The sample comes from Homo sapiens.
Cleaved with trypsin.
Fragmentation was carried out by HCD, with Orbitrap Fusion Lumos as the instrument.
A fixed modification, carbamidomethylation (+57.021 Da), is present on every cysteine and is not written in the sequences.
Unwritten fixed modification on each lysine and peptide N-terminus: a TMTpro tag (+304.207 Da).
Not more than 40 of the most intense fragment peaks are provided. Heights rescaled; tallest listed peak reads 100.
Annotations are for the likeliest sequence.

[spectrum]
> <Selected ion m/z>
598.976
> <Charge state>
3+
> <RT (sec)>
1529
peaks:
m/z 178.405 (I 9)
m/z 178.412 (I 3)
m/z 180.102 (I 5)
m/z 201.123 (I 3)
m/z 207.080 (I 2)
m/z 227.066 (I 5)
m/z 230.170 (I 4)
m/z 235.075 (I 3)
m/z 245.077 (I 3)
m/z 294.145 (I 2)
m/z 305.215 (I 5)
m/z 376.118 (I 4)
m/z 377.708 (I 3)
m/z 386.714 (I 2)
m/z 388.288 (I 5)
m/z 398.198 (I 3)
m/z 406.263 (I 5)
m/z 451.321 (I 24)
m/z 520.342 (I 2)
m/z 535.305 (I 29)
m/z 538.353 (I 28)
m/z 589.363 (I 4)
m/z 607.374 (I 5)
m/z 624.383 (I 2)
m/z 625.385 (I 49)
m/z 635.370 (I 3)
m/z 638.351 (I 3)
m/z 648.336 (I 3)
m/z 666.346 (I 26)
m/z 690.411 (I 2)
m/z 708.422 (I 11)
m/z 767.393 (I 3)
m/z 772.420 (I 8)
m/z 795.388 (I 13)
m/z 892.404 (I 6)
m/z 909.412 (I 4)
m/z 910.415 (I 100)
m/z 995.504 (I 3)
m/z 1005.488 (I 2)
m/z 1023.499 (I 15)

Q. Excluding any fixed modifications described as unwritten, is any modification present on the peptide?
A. Yes, the peptide bears oxidation on M7.

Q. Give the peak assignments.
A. 207.08 (internal-M[+15.9949]S-CO), 227.07 (internal-ED-H2O), 235.08 (internal-M[+15.9949]S), 245.08 (internal-ED), 305.22 (intact tag), 376.12 (internal-MED), 377.71 (y4-H2O^2), 386.71 (y4^2), 406.26 (b1), 451.32 (y1), 520.34 (y2-H2O), 535.31 (b2), 538.35 (y2), 607.37 (y3-H2O), 625.39 (y3), 638.35 (a3), 648.34 (b3-H2O), 666.35 (b3), 708.42 (y4-CH4SO), 767.39 (a4), 772.42 (y4), 795.39 (b4), 892.40 (b5-H2O), 910.42 (b5), 995.50 (a6), 1005.49 (b6-H2O), 1023.50 (b6)

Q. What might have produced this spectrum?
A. TEMEDLM[+15.9949]SSK 99%